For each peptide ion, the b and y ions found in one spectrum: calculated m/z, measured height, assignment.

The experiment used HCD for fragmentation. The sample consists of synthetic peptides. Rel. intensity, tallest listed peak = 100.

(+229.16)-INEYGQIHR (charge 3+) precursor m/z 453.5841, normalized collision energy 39
156.593 7 y2++
175.119 53 y1+
213.135 3 y3++
305.675 3 y5++
312.178 36 y2+
343.254 41 b1+
387.206 1 y6++
425.262 34 y3+
457.297 87 b2+
553.320 14 y4+
586.340 100 b3+
610.342 63 y5+
749.403 6 b4+
773.405 6 y6+
806.425 9 b5+
934.483 4 b6+

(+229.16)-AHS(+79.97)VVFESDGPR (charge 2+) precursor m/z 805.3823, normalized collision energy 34
175.119 19 y1+
272.172 2 y2+
301.207 28 b1+
329.193 100 y3+
438.266 13 b2+
531.252 9 y5+
660.295 3 y6+
807.363 6 y7+
906.432 6 y8+
1005.500 6 y9+

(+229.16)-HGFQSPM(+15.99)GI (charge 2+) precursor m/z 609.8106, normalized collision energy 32
132.102 2 y1+
189.123 6 y2+
336.159 13 y3+
350.192 12 b4++
367.229 14 b1+
393.708 34 b5++
424.251 9 b2+
433.212 100 y4+
442.235 26 b6++
515.753 39 b7++
520.244 17 y5+
544.263 18 b8++
571.319 25 b3+
699.378 57 b4+
786.410 85 b5+
883.462 1 b6+
1030.498 2 b7+
1087.519 2 b8+

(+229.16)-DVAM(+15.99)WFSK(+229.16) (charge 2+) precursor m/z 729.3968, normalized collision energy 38
345.197 100 b1+
376.276 44 y1+
444.266 60 b2+
463.308 54 y2+
515.303 72 b3+
610.376 47 y3+
662.338 13 b4+
796.456 29 y4+
848.417 7 b5+
943.491 3 y5+
995.486 4 b6+
1014.528 4 y6+
1082.518 2 b7+
1113.596 2 y7+

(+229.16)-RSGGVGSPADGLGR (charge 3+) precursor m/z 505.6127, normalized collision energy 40
175.119 21 y1+
193.639 4 b1++
232.140 6 y2+
237.155 2 b2++
265.666 1 b3++
294.177 10 b4++
343.185 21 y7++
345.224 3 y3+
372.222 13 b6++
386.271 3 b1+
402.246 100 y4+
415.738 25 b7++
464.264 6 b8++
499.783 10 b9++
517.273 30 y5+
557.296 36 b10++
585.807 23 b11++
587.346 6 b4+
588.310 41 y6+
670.860 3 b13++
685.363 39 y7+
743.436 9 b6+
772.395 5 y8+
829.416 12 y9+
830.468 12 b7+
928.485 1 y10+
1042.528 2 y12+
1113.585 2 b10+
1129.560 2 y13+
1170.606 3 b11+

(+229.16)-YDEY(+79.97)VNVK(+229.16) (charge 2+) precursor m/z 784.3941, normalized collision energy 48
376.276 58 y1+
393.234 32 b1+
475.344 21 y2+
508.260 100 b2+
589.387 20 y3+
637.303 76 b3+
688.456 9 y4+
880.333 21 b4+
979.401 4 b5+
1093.444 5 b6+

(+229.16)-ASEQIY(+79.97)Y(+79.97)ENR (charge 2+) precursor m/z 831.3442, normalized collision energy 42
175.119 83 y1+
289.162 75 y2+
301.207 61 b1+
388.239 35 b2+
418.204 12 y3+
517.282 61 b3+
645.341 100 b4+
661.234 9 y4+
758.425 54 b5+
904.264 5 y5+
1001.454 16 b6+
1017.348 4 y6+
1487.569 3 b9+

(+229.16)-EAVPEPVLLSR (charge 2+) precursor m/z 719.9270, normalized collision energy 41
175.119 34 y1+
262.151 9 y2+
359.213 68 b1+
375.235 7 y3+
430.250 100 b2+
488.319 7 y4+
529.318 79 b3+
587.388 2 y5+
626.371 3 b4+
684.440 52 y6+
755.414 58 b5+
813.483 2 y7+
852.466 2 b6+
910.536 35 y8+
951.535 8 b7+
1009.604 6 y9+
1064.619 2 b8+
1080.641 12 y10+

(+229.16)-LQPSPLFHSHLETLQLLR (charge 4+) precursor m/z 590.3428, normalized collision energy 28
175.119 4 y1+
288.203 2 y2+
343.254 6 b1+
401.287 6 y3+
471.313 70 b2+
529.346 12 y4+
539.298 5 b12+++
568.658 22 y14+++
572.981 4 b13+++
575.335 2 b8++
605.351 5 y10++
618.851 2 b9++
630.019 3 y16+++
642.430 6 y5+
655.398 20 b4+
673.881 11 y11++
687.380 4 b10++
743.477 8 y6+
747.415 18 y12++
803.957 9 y13++
808.443 3 b12++
852.483 100 y14++
858.967 2 b13++
865.534 2 b6+
872.520 7 y7+
895.999 3 y15++
944.526 3 y16++
985.604 3 y8+
1122.663 3 y9+
1209.695 5 y10+

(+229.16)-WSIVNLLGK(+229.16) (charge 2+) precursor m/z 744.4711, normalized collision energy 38
376.276 32 y1+
387.258 2 y5++
416.250 68 b1+
433.297 100 y2+
503.282 73 b2+
546.381 63 y3+
616.366 67 b3+
659.465 29 y4+
715.434 52 b4+
773.508 56 y5+
829.477 52 b5+
872.577 46 y6+
942.561 35 b6+
985.661 15 y7+
1055.645 23 b7+
1072.693 39 y8+
1112.667 6 b8+

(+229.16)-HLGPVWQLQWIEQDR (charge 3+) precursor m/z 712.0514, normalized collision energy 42
175.119 45 y1+
240.660 2 b2++
269.171 20 b3++
290.146 6 y2+
317.697 13 b4++
367.229 100 b1+
418.204 22 y3+
460.271 15 b6++
480.313 41 b2+
524.300 29 b7++
537.335 83 b3+
547.247 24 y4+
580.843 4 b8++
634.387 6 b4+
660.331 26 y5+
733.456 52 b5+
846.410 31 y6+
919.535 11 b6+
974.469 14 y7+
1047.594 5 b7+
1087.553 14 y8+
1160.678 1 b8+
1215.612 3 y9+

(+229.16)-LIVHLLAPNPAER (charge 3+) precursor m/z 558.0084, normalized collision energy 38
175.119 11 y1+
342.177 5 y6++
343.254 8 b1+
346.736 100 b4++
403.279 30 b5++
456.338 24 b2+
459.821 6 b6++
472.251 15 y4+
495.339 3 b7++
555.407 85 b3+
586.294 5 y5+
600.887 1 b9++
683.347 50 y6+
692.466 21 b4+
754.384 27 y7+
805.550 3 b5+
867.468 29 y8+
918.634 2 b6+
980.552 6 y9+
989.671 1 b7+

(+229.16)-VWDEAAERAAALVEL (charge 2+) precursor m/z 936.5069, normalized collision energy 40
132.102 6 y1+
261.145 2 y2+
329.239 100 b1+
515.318 19 b2+
593.806 11 b8++
629.325 6 b9++
630.345 73 b3+
664.843 12 b10++
700.362 25 b11++
756.904 14 b12++
759.387 35 b4+
806.438 9 b13++
830.425 45 b5+
842.509 16 y8+
870.960 3 b14++
901.462 40 b6+
1030.504 16 b7+
1042.589 6 y10+
1113.626 17 y11+
1242.669 40 y12+
1328.680 3 b10+
1357.696 11 y13+
1543.775 11 y14+